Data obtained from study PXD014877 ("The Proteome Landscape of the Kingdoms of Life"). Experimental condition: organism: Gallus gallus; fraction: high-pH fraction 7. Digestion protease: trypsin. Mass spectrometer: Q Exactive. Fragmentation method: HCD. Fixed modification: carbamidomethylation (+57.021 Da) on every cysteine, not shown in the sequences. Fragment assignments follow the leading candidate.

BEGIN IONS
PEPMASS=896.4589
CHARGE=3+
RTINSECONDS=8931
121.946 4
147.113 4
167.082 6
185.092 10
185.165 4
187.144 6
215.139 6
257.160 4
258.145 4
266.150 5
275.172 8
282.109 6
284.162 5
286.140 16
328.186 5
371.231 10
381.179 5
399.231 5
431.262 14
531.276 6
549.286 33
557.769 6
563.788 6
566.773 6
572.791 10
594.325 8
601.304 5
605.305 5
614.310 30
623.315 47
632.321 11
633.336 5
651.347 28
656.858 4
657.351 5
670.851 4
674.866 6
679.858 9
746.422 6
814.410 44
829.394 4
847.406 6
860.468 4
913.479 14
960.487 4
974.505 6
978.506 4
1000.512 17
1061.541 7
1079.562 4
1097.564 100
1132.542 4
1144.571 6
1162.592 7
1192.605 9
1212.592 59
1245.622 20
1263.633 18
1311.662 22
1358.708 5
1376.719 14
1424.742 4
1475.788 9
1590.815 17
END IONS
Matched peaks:
147.113,y1
275.172,y2
431.262,y4
594.325,y5
651.347,y6
814.410,y7
913.479,y8
1000.512,y9
1097.564,y10
549.286,y10++
1212.592,y11
1311.662,y12
1424.742,y13
286.140,b3
633.336,b6
746.422,b7
860.468,b8
974.505,b9
1061.541,b10
531.276,b10++
1162.592,b11
1263.633,b12
632.321,b12++
1376.719,b13
1475.788,b14
1590.815,b15
257.160,y2-H2O
1079.562,y10-H2O
1144.571,b11-H2O
572.791,b11-H2O++
1245.622,b12-H2O
623.315,b12-H2O++
1358.708,b13-H2O
679.858,b13-H2O++
258.145,a3
167.082,internal PS-H2O
185.092,internal PS
187.144,internal TL-CO
215.139,internal TL
266.150,internal PSV-H2O
284.162,internal PSV
328.186,internal LVD
Peptide call: IGDIPHLNNSTTLVDPSVYGYGVQK
Reliability: 99%
Mods: none
Calculated mass: 2686.3602 Da
Error: -2.0 ppm
Intensity explained: 82%
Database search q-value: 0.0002
Protein match: Far upstream element binding protein 3 (FUBP3, A0A3Q2TU83)
Residues: 34-58
Observed mass: 2686.355 Da